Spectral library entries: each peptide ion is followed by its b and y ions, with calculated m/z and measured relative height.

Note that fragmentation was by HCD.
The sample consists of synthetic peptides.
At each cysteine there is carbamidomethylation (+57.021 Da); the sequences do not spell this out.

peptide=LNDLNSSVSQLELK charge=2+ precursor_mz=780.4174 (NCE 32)
```
147.113 [10] (y1+)
228.134 [31] (b2+)
260.197 [16] (y2+)
343.161 [100] (b3+)
389.239 [11] (y3+)
452.261 [1] (y8++)
456.245 [5] (b4+)
502.324 [16] (y4+)
570.288 [3] (b5+)
630.382 [6] (y5+)
657.320 [2] (b6+)
717.414 [29] (y6+)
744.352 [1] (b7+)
816.483 [11] (y7+)
843.421 [1] (b8+)
903.515 [18] (y8+)
990.547 [23] (y9+)
1058.511 [1] (b10+)
1104.589 [30] (y10+)
1217.674 [7] (y11+)
1332.701 [9] (y12+)
1446.743 [1] (y13+)
```

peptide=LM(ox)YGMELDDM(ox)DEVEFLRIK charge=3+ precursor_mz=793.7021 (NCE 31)
```
147.113 [30] (y1+)
260.197 [14] (y2+)
261.127 [71] (b2+)
416.298 [26] (y3+)
424.190 [13] (b3+)
529.382 [21] (y4+)
648.337 [12] (y10++)
676.450 [46] (y5+)
705.850 [14] (y11++)
763.364 [19] (y12++)
805.493 [63] (y6+)
819.906 [37] (y13++)
884.427 [37] (y14++)
904.561 [36] (y7+)
949.947 [32] (y15++)
978.458 [61] (y16++)
1033.604 [23] (y8+)
1059.990 [100] (y17++)
1148.631 [22] (y9+)
1295.666 [11] (y10+)
1410.693 [14] (y11+)
1525.720 [10] (y12+)
```

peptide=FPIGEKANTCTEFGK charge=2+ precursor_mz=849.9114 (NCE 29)
```
147.113 [47] (y1+)
204.134 [53] (y2+)
245.128 [68] (b2+)
351.203 [75] (y3+)
480.245 [16] (y4+)
544.277 [19] (b5+)
671.309 [38] (y12++)
672.372 [20] (b6+)
674.814 [15] (b12++)
727.851 [16] (y13++)
741.324 [14] (y6+)
776.377 [100] (y14++)
956.414 [24] (y8+)
1027.451 [54] (y9+)
1155.546 [47] (y10+)
1341.610 [65] (y12+)
1348.620 [19] (b12+)
1454.694 [42] (y13+)
1495.689 [22] (b13+)
```

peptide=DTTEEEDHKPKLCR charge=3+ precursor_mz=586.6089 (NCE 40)
```
175.119 [14] (y1+)
217.082 [14] (b2+)
335.150 [6] (y2+)
337.194 [7] (y5++)
401.242 [4] (y6++)
448.234 [6] (y3+)
469.771 [20] (y7++)
527.285 [5] (y8++)
576.329 [5] (y4+)
591.806 [5] (y9++)
656.327 [22] (y10++)
673.381 [100] (y5+)
712.339 [8] (b12++)
720.849 [18] (y11++)
771.372 [18] (y12++)
801.476 [9] (y6+)
938.535 [5] (y7+)
```

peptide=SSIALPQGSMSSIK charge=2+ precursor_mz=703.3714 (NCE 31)
```
147.113 [2] (y1+)
175.071 [2] (b2+)
260.197 [1] (y2+)
288.155 [16] (b3+)
347.229 [1] (y3+)
359.193 [29] (b4+)
434.261 [2] (y4+)
467.737 [15] (y9++)
472.277 [4] (b5+)
524.279 [3] (y10++)
565.301 [1] (y5+)
652.333 [1] (y6+)
709.355 [8] (y7+)
837.413 [3] (y8+)
934.466 [100] (y9+)
972.482 [1] (b10+)
1047.550 [11] (y10+)
1118.587 [9] (y11+)
1231.672 [1] (y12+)
```

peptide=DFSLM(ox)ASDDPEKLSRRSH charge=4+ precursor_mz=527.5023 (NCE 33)
```
156.077 [50] (y1+)
243.109 [3] (y2+)
263.103 [27] (b2+)
278.159 [1] (y4++)
350.135 [11] (b3+)
370.544 [29] (y9+++)
378.217 [2] (y6++)
408.886 [6] (y10+++)
442.265 [9] (y7++)
447.229 [2] (y11+++)
463.219 [2] (b4+)
476.239 [9] (y12+++)
499.918 [14] (y13+++)
506.786 [6] (y8++)
548.930 [31] (y14+++)
555.311 [100] (y4+)
555.312 [100] (y9++)
586.625 [8] (y15+++)
612.826 [20] (y10++)
615.635 [8] (y16+++)
642.343 [1] (y5+)
670.339 [20] (y11++)
713.855 [41] (y12++)
749.374 [58] (y13++)
822.892 [25] (y14++)
```

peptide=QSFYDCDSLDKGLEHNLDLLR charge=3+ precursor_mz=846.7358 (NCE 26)
```
175.119 [32] (y1+)
216.098 [39] (b2+)
363.166 [26] (b3+)
401.287 [38] (y3+)
440.754 [27] (y7++)
590.328 [30] (y10++)
654.375 [47] (y11++)
711.889 [13] (y12++)
743.441 [39] (y6+)
768.431 [12] (y13++)
811.947 [35] (y14++)
869.460 [23] (y15++)
880.500 [28] (y7+)
949.475 [77] (y16++)
1006.989 [100] (y17++)
1009.543 [14] (y8+)
1088.521 [86] (y18++)
1162.055 [64] (y19++)
1179.648 [22] (y10+)
1205.571 [30] (y20++)
```

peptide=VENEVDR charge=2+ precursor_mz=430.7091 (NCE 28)
```
175.119 [16] (y1+)
229.118 [34] (b2+)
290.146 [9] (y2+)
343.161 [3] (b3+)
389.214 [18] (y3+)
518.257 [14] (y4+)
632.300 [100] (y5+)
761.342 [49] (y6+)
```